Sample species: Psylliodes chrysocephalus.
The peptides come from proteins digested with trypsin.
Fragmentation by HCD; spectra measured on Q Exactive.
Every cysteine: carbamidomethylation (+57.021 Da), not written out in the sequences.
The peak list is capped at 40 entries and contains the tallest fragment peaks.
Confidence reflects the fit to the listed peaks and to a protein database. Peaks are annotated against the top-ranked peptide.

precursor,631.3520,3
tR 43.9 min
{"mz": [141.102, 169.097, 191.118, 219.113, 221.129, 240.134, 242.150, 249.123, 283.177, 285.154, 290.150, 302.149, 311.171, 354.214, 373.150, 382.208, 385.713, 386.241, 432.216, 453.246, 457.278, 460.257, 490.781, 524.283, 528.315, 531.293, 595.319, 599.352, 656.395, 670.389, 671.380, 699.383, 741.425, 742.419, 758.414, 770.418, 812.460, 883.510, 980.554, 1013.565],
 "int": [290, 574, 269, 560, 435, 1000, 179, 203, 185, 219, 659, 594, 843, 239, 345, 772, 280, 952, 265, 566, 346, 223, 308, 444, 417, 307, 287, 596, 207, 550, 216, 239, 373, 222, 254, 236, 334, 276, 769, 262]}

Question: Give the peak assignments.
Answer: 386.241: y4, 457.278: y5 +A, 528.315: y6 +A, 599.352: y7 +A, 670.389: y8 +A, 741.425: y9 +A, 812.460: y10 +A, 980.554: y12 +PA, 490.781: y12^2, 219.113: b2 +FA, 290.150: b3 +A, 460.257: b5 +VA, 531.293: b6 +A, 699.383: b8 +PA, 770.418: b9 +A, 191.118: a2, 141.102: internal AP-CO, 169.097: internal AP, 240.134: internal AAP, 242.150: internal AAV, 285.154: internal AAAA, 311.171: internal AAPA, 382.208: internal PAAAA, 453.246: internal PAAAAA

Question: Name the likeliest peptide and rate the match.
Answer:
1) FAAVAAPAAAAPAAAAAAAPAAK - 0.99

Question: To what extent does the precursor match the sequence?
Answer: The deviation from the calculated m/z of 631.3511 is +1.4 ppm.